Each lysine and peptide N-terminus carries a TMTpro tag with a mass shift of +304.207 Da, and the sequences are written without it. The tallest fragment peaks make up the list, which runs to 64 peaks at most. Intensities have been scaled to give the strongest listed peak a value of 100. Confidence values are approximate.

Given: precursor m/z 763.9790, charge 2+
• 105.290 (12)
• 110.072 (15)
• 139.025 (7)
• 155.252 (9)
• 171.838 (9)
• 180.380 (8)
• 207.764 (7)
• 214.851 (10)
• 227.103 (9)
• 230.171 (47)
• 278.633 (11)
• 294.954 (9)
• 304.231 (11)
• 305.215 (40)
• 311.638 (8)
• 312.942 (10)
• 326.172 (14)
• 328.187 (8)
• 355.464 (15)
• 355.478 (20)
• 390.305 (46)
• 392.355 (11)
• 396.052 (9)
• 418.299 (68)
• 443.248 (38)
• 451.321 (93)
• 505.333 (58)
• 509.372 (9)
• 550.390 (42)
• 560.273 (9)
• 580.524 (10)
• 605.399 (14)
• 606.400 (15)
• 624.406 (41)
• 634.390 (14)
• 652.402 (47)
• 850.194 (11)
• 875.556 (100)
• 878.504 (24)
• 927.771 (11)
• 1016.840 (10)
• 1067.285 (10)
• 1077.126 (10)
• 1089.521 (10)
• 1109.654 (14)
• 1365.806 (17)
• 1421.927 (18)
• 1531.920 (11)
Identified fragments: [(227.103, "int PE"), (305.215, "whole tag"), (326.172, "int PEV"), (328.187, "int EVV"), (390.305, "a1"), (418.299, "b1"), (451.321, "y1"), (505.333, "b2"), (550.390, "y2"), (624.406, "a3"), (634.390, "b3-H2O"), (652.402, "b3"), (875.556, "y5"), (878.504, "b5"), (1109.654, "y7")]
Best match: ISFPEVVK
Confidence: very high
Next best: none
Explained intensity: 59%
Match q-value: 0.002
Source protein: Interferon-induced helicase C domain-containing protein 1 (Ifih1, Q8R5F7)
Position in protein: 399-406
Protein's organism: Mus musculus
Precursor neutral mass: 1525.943 Da

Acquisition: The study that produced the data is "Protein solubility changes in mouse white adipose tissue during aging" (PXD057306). The analysed material came from Mus musculus. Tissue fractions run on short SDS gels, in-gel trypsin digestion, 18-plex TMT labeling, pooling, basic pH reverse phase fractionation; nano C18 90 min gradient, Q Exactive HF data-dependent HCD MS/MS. Conditions of this sample: run type: fraction series; material: white adipose tissue; fraction: basic pH reverse phase fraction 40. Protein cleavage by trypsin. Note that the data were acquired on Q Exactive HF with HCD fragmentation.